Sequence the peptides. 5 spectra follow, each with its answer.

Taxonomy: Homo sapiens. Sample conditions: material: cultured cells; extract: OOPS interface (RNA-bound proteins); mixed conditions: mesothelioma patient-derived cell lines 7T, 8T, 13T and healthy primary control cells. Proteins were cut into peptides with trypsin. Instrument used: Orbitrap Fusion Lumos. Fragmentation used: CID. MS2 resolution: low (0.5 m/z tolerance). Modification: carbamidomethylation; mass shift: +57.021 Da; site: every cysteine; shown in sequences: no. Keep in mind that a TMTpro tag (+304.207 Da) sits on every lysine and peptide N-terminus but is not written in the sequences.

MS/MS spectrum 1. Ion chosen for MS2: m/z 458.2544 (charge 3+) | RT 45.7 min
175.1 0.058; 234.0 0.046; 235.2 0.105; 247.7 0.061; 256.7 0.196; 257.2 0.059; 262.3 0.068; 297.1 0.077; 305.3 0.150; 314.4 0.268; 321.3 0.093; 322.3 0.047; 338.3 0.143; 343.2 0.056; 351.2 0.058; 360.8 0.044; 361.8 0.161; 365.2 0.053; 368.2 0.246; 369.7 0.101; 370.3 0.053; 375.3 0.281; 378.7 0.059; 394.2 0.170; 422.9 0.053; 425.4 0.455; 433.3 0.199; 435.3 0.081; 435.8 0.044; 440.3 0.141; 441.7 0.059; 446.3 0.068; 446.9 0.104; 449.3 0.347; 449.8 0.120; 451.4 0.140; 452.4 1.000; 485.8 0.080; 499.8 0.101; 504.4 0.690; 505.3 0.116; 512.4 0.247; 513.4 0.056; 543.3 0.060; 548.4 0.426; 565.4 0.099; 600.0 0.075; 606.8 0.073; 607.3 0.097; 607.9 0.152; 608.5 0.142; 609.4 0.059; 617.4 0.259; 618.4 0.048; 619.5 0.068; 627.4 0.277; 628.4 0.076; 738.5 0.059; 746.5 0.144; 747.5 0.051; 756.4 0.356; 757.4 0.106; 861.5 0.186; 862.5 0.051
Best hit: QALEDHSIR (prob. 99%)
Bonds covered: 8 of 8
Interpreted peaks:
175.1 0.058 <y1>; 234.0 0.046 <unassigned>; 235.2 0.105 <unassigned>; 247.7 0.061 <unassigned>; 256.7 0.196 <y4++>; 257.2 0.059 <unassigned>; 262.3 0.068 <unassigned>; 297.1 0.077 <unassigned>; 305.3 0.150 <y5-H2O++>; 314.4 0.268 <y5++ or y8+++>; 321.3 0.093 <unassigned>; 322.3 0.047 <unassigned>; 338.3 0.143 <unassigned>; 343.2 0.056 <unassigned>; 351.2 0.058 <unassigned>; 360.8 0.044 <unassigned>; 361.8 0.161 <unassigned>; 365.2 0.053 <unassigned>; 368.2 0.246 <unassigned>; 369.7 0.101 <y6-H2O++>; 370.3 0.053 <unassigned>; 375.3 0.281 <y3>; 378.7 0.059 <y6++>; 394.2 0.170 <unassigned>; 422.9 0.053 <unassigned>; 425.4 0.455 <unassigned>; 433.3 0.199 <b1>; 435.3 0.081 <y7++>; 435.8 0.044 <unassigned>; 440.3 0.141 <unassigned>; 441.7 0.059 <unassigned>; 446.3 0.068 <unassigned>; 446.9 0.104 <unassigned>; 449.3 0.347 <unassigned>; 449.8 0.120 <unassigned>; 451.4 0.140 <unassigned>; 452.4 1.000 <p-H2O+++>; 485.8 0.080 <unassigned>; 499.8 0.101 <b6++>; 504.4 0.690 <b2>; 505.3 0.116 <b2 iso1>; 512.4 0.247 <y4>; 513.4 0.056 <y4 iso1>; 543.3 0.060 <b7++>; 548.4 0.426 <unassigned>; 565.4 0.099 <unassigned>; 600.0 0.075 <b8++>; 606.8 0.073 <unassigned>; 607.3 0.097 <unassigned>; 607.9 0.152 <unassigned>; 608.5 0.142 <unassigned>; 609.4 0.059 <unassigned>; 617.4 0.259 <b3>; 618.4 0.048 <b3 iso1>; 619.5 0.068 <unassigned>; 627.4 0.277 <y5>; 628.4 0.076 <y5 iso1>; 738.5 0.059 <unassigned>; 746.5 0.144 <b4>; 747.5 0.051 <b4 iso1>; 756.4 0.356 <y6>; 757.4 0.106 <y6 iso1>; 861.5 0.186 <b5>; 862.5 0.051 <b5 iso1>

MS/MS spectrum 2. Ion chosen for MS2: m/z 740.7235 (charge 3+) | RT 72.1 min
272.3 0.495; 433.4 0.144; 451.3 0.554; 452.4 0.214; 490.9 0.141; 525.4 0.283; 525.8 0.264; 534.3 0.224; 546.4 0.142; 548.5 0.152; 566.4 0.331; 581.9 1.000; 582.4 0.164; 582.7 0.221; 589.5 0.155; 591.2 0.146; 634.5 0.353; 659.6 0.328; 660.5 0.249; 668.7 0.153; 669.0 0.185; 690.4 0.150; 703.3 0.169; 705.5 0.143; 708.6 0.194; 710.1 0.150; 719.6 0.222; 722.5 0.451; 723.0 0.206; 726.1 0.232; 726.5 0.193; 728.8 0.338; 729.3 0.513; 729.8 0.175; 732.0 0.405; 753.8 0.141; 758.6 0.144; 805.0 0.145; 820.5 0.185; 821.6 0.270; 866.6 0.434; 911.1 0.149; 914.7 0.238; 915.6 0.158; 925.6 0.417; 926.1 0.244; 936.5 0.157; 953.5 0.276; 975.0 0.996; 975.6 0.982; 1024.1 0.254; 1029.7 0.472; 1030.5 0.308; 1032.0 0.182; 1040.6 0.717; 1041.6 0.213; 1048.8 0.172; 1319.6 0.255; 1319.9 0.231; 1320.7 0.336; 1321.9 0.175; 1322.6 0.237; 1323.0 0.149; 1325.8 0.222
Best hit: AGMSSNQSISSPVLDAVPR (prob. 90%)
Bonds covered: 7 of 18
Interpreted peaks:
272.3 0.495 <y2>; 433.4 0.144 <b2>; 451.3 0.554 <unassigned>; 452.4 0.214 <unassigned>; 490.9 0.141 <unassigned>; 525.4 0.283 <unassigned>; 525.8 0.264 <unassigned>; 534.3 0.224 <unassigned>; 546.4 0.142 <b3-H2O>; 548.5 0.152 <unassigned>; 566.4 0.331 <unassigned>; 581.9 1.000 <b9-H2O++>; 582.4 0.164 <unassigned>; 582.7 0.221 <unassigned>; 589.5 0.155 <unassigned>; 591.2 0.146 <b9++>; 634.5 0.353 <b10++>; 659.6 0.328 <unassigned>; 660.5 0.249 <unassigned>; 668.7 0.153 <unassigned>; 669.0 0.185 <b11-H2O++>; 690.4 0.150 <unassigned>; 703.3 0.169 <unassigned>; 705.5 0.143 <unassigned>; 708.6 0.194 <unassigned>; 710.1 0.150 <unassigned>; 719.6 0.222 <unassigned>; 722.5 0.451 <unassigned>; 723.0 0.206 <unassigned>; 726.1 0.232 <unassigned>; 726.5 0.193 <b12++>; 728.8 0.338 <unassigned>; 729.3 0.513 <unassigned>; 729.8 0.175 <unassigned>; 732.0 0.405 <unassigned>; 753.8 0.141 <unassigned>; 758.6 0.144 <unassigned>; 805.0 0.145 <unassigned>; 820.5 0.185 <unassigned>; 821.6 0.270 <unassigned>; 866.6 0.434 <y8>; 911.1 0.149 <unassigned>; 914.7 0.238 <unassigned>; 915.6 0.158 <unassigned>; 925.6 0.417 <b16++>; 926.1 0.244 <unassigned>; 936.5 0.157 <unassigned>; 953.5 0.276 <y9>; 975.0 0.996 <b17++>; 975.6 0.982 <unassigned>; 1024.1 0.254 <unassigned>; 1029.7 0.472 <unassigned>; 1030.5 0.308 <unassigned>; 1032.0 0.182 <unassigned>; 1040.6 0.717 <y10>; 1041.6 0.213 <y10 iso1>; 1048.8 0.172 <unassigned>; 1319.6 0.255 <unassigned>; 1319.9 0.231 <unassigned>; 1320.7 0.336 <unassigned>; 1321.9 0.175 <unassigned>; 1322.6 0.237 <unassigned>; 1323.0 0.149 <unassigned>; 1325.8 0.222 <unassigned>

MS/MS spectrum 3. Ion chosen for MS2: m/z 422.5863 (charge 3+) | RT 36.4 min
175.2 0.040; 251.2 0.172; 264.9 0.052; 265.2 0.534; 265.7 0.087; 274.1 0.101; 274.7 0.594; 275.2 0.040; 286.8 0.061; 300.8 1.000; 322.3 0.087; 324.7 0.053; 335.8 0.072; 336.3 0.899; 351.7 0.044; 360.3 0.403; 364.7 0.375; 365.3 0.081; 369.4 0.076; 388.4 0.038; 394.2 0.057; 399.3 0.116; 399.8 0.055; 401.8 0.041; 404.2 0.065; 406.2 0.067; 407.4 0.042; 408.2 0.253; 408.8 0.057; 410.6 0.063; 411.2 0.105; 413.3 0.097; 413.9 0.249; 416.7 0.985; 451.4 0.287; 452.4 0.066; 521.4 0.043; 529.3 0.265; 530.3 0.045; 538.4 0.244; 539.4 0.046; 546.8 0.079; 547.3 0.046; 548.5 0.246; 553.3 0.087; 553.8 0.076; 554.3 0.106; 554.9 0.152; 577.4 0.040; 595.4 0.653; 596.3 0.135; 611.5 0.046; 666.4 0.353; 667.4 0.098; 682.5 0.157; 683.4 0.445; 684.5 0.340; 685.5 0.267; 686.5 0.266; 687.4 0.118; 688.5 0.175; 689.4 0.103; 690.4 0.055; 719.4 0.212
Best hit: SHAAGSK (prob. 98%)
Bonds covered: 5 of 6
Interpreted peaks:
175.2 0.040 <unassigned>; 251.2 0.172 <unassigned>; 264.9 0.052 <unassigned>; 265.2 0.534 <b2++>; 265.7 0.087 <unassigned>; 274.1 0.101 <unassigned>; 274.7 0.594 <unassigned>; 275.2 0.040 <unassigned>; 286.8 0.061 <unassigned>; 300.8 1.000 <b3++>; 322.3 0.087 <unassigned>; 324.7 0.053 <unassigned>; 335.8 0.072 <unassigned>; 336.3 0.899 <b4++>; 351.7 0.044 <unassigned>; 360.3 0.403 <unassigned>; 364.7 0.375 <b5++>; 365.3 0.081 <unassigned>; 369.4 0.076 <y5++>; 388.4 0.038 <unassigned>; 394.2 0.057 <unassigned>; 399.3 0.116 <b6-H2O++>; 399.8 0.055 <unassigned>; 401.8 0.041 <unassigned>; 404.2 0.065 <unassigned>; 406.2 0.067 <unassigned>; 407.4 0.042 <unassigned>; 408.2 0.253 <b6++>; 408.8 0.057 <unassigned>; 410.6 0.063 <unassigned>; 411.2 0.105 <unassigned>; 413.3 0.097 <unassigned>; 413.9 0.249 <unassigned>; 416.7 0.985 <p-H2O+++>; 451.4 0.287 <y1>; 452.4 0.066 <y1 iso1>; 521.4 0.043 <y2-NH3>; 529.3 0.265 <b2>; 530.3 0.045 <b2 iso1>; 538.4 0.244 <y2>; 539.4 0.046 <y2 iso1>; 546.8 0.079 <unassigned>; 547.3 0.046 <unassigned>; 548.5 0.246 <unassigned>; 553.3 0.087 <unassigned>; 553.8 0.076 <unassigned>; 554.3 0.106 <unassigned>; 554.9 0.152 <unassigned>; 577.4 0.040 <y3-H2O>; 595.4 0.653 <y3>; 596.3 0.135 <y3 iso1>; 611.5 0.046 <unassigned>; 666.4 0.353 <y4>; 667.4 0.098 <y4 iso1>; 682.5 0.157 <unassigned>; 683.4 0.445 <unassigned>; 684.5 0.340 <unassigned>; 685.5 0.267 <unassigned>; 686.5 0.266 <unassigned>; 687.4 0.118 <unassigned>; 688.5 0.175 <unassigned>; 689.4 0.103 <unassigned>; 690.4 0.055 <unassigned>; 719.4 0.212 <unassigned>

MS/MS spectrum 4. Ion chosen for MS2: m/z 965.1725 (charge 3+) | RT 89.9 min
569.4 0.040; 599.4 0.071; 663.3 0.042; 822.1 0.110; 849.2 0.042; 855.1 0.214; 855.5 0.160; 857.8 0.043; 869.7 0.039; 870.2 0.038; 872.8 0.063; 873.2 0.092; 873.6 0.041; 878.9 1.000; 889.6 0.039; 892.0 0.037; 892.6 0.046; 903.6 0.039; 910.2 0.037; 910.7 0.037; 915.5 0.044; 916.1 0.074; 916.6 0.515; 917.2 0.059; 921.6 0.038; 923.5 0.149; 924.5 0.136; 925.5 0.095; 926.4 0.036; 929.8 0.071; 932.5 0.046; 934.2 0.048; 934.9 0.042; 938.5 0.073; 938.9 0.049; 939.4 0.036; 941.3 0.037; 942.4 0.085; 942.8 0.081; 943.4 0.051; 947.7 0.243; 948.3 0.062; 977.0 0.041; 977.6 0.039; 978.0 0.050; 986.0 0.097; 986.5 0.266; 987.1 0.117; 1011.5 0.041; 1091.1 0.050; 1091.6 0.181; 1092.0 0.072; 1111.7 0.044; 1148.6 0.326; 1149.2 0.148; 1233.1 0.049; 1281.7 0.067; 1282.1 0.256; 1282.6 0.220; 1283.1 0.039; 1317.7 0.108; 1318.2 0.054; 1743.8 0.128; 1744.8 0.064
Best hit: EKEAAGGNDSSGATSPINPAVALE (prob. 90%)
Bonds covered: 8 of 23
Interpreted peaks:
569.4 0.040 <b5++>; 599.4 0.071 <y6>; 663.3 0.042 <unassigned>; 822.1 0.110 <unassigned>; 849.2 0.042 <unassigned>; 855.1 0.214 <unassigned>; 855.5 0.160 <unassigned>; 857.8 0.043 <unassigned>; 869.7 0.039 <unassigned>; 870.2 0.038 <unassigned>; 872.8 0.063 <unassigned>; 873.2 0.092 <unassigned>; 873.6 0.041 <unassigned>; 878.9 1.000 <unassigned>; 889.6 0.039 <unassigned>; 892.0 0.037 <b13++>; 892.6 0.046 <unassigned>; 903.6 0.039 <unassigned>; 910.2 0.037 <unassigned>; 910.7 0.037 <unassigned>; 915.5 0.044 <unassigned>; 916.1 0.074 <unassigned>; 916.6 0.515 <unassigned>; 917.2 0.059 <unassigned>; 921.6 0.038 <unassigned>; 923.5 0.149 <y9>; 924.5 0.136 <unassigned>; 925.5 0.095 <unassigned>; 926.4 0.036 <unassigned>; 929.8 0.071 <unassigned>; 932.5 0.046 <unassigned>; 934.2 0.048 <unassigned>; 934.9 0.042 <unassigned>; 938.5 0.073 <unassigned>; 938.9 0.049 <unassigned>; 939.4 0.036 <unassigned>; 941.3 0.037 <unassigned>; 942.4 0.085 <b14++>; 942.8 0.081 <unassigned>; 943.4 0.051 <unassigned>; 947.7 0.243 <unassigned>; 948.3 0.062 <unassigned>; 977.0 0.041 <unassigned>; 977.6 0.039 <unassigned>; 978.0 0.050 <unassigned>; 986.0 0.097 <b15++>; 986.5 0.266 <unassigned>; 987.1 0.117 <unassigned>; 1011.5 0.041 <unassigned>; 1091.1 0.050 <b17++>; 1091.6 0.181 <unassigned>; 1092.0 0.072 <unassigned>; 1111.7 0.044 <y11>; 1148.6 0.326 <unassigned>; 1149.2 0.148 <unassigned>; 1233.1 0.049 <unassigned>; 1281.7 0.067 <unassigned>; 1282.1 0.256 <b21++>; 1282.6 0.220 <unassigned>; 1283.1 0.039 <unassigned>; 1317.7 0.108 <b22++>; 1318.2 0.054 <unassigned>; 1743.8 0.128 <unassigned>; 1744.8 0.064 <unassigned>

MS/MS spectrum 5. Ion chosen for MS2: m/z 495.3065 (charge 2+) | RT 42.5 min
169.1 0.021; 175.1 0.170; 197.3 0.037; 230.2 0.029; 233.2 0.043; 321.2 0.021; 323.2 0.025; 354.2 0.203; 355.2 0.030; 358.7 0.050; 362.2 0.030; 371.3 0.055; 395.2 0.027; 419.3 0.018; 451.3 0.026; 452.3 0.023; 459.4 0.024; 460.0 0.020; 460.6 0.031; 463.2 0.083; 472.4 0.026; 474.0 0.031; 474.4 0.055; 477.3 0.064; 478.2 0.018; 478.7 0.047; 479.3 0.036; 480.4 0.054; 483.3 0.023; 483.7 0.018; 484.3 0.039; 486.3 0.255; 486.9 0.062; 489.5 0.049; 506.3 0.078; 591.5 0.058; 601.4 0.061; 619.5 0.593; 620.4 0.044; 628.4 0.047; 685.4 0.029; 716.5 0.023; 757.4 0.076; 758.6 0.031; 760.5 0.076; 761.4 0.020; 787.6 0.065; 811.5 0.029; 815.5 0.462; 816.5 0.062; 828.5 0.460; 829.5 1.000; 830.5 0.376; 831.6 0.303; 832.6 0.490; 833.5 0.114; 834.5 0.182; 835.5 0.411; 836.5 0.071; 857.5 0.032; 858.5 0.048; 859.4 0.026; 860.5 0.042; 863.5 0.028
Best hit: GGSLPVR (prob. 98%)
Bonds covered: 6 of 6
Interpreted peaks:
169.1 0.021 <unassigned>; 175.1 0.170 <y1>; 197.3 0.037 <unassigned>; 230.2 0.029 <unassigned>; 233.2 0.043 <unassigned>; 321.2 0.021 <unassigned>; 323.2 0.025 <unassigned>; 354.2 0.203 <y3-NH3>; 355.2 0.030 <y3-NH3 iso1>; 358.7 0.050 <unassigned>; 362.2 0.030 <b1>; 371.3 0.055 <y3>; 395.2 0.027 <unassigned>; 419.3 0.018 <b2>; 451.3 0.026 <unassigned>; 452.3 0.023 <unassigned>; 459.4 0.024 <unassigned>; 460.0 0.020 <unassigned>; 460.6 0.031 <unassigned>; 463.2 0.083 <unassigned>; 472.4 0.026 <unassigned>; 474.0 0.031 <unassigned>; 474.4 0.055 <unassigned>; 477.3 0.064 <unassigned>; 478.2 0.018 <unassigned>; 478.7 0.047 <unassigned>; 479.3 0.036 <unassigned>; 480.4 0.054 <unassigned>; 483.3 0.023 <unassigned>; 483.7 0.018 <unassigned>; 484.3 0.039 <y4>; 486.3 0.255 <p-H2O++>; 486.9 0.062 <unassigned>; 489.5 0.049 <unassigned>; 506.3 0.078 <b3>; 591.5 0.058 <unassigned>; 601.4 0.061 <b4-H2O>; 619.5 0.593 <b4>; 620.4 0.044 <b4 iso1>; 628.4 0.047 <y6>; 685.4 0.029 <unassigned>; 716.5 0.023 <b5>; 757.4 0.076 <unassigned>; 758.6 0.031 <unassigned>; 760.5 0.076 <unassigned>; 761.4 0.020 <unassigned>; 787.6 0.065 <unassigned>; 811.5 0.029 <unassigned>; 815.5 0.462 <b6>; 816.5 0.062 <b6 iso1>; 828.5 0.460 <unassigned>; 829.5 1.000 <unassigned>; 830.5 0.376 <unassigned>; 831.6 0.303 <unassigned>; 832.6 0.490 <unassigned>; 833.5 0.114 <unassigned>; 834.5 0.182 <unassigned>; 835.5 0.411 <unassigned>; 836.5 0.071 <unassigned>; 857.5 0.032 <unassigned>; 858.5 0.048 <unassigned>; 859.4 0.026 <unassigned>; 860.5 0.042 <unassigned>; 863.5 0.028 <unassigned>